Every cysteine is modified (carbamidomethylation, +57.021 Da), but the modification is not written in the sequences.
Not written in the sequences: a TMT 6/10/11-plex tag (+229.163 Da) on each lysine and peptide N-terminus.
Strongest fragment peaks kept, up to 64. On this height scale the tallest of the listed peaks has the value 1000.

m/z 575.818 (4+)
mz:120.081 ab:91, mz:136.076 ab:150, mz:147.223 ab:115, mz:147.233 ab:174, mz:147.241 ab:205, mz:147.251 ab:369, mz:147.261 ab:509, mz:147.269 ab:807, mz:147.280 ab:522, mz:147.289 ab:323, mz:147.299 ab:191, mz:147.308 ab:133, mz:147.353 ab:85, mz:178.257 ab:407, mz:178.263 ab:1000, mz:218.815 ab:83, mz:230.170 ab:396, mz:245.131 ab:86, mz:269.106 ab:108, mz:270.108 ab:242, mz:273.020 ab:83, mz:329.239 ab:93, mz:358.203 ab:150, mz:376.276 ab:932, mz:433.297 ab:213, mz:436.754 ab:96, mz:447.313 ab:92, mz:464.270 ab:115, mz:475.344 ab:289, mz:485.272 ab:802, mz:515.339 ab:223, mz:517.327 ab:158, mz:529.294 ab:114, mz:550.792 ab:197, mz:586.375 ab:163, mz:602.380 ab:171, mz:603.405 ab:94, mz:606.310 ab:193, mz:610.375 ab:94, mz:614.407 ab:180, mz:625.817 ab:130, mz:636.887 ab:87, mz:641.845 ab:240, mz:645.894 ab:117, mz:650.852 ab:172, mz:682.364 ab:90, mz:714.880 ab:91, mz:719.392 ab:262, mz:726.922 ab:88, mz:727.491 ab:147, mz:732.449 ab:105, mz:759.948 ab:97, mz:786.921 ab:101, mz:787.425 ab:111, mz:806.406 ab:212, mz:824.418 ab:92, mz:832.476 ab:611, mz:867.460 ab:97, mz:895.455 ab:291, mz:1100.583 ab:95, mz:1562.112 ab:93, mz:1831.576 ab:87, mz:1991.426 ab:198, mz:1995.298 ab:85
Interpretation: GFGDLLHMLSQPGDQVK
Match confidence: 0.99
Next best: none
Mods: only the fixed ones; Bonds covered: 10 of 16; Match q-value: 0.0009; Source protein: Serine protease inhibitor A3N (LOC100763955, A0A3L7HN55); Taxon: Cricetulus griseus
Interpreted peaks:
- y1, 376.276
- y2, 475.344
- y3, 603.405
- y6++, 436.754
- b4, 606.310
- b5, 719.392
- b6, 832.476
- b7++, 485.272
- b8, 1100.583
- b8++, 550.792
- b10++, 650.852
- b11++, 714.880
- y3-NH3, 586.375
- b10-H2O++, 641.845
- internal PGD, 270.108
- imm F, 120.081
- whole tag, 230.170

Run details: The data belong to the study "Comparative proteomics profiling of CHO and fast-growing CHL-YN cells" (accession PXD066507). The sample was sourced from Cricetulus griseus. Conditions of this sample: tmt channels: CHO-K1-IgG cells, CHL-YN-IgG cells, lung tissue (triplicates); fraction: 23. The peptides come from proteins digested with trypsin. Run on Orbitrap Fusion Lumos, fragmented with HCD.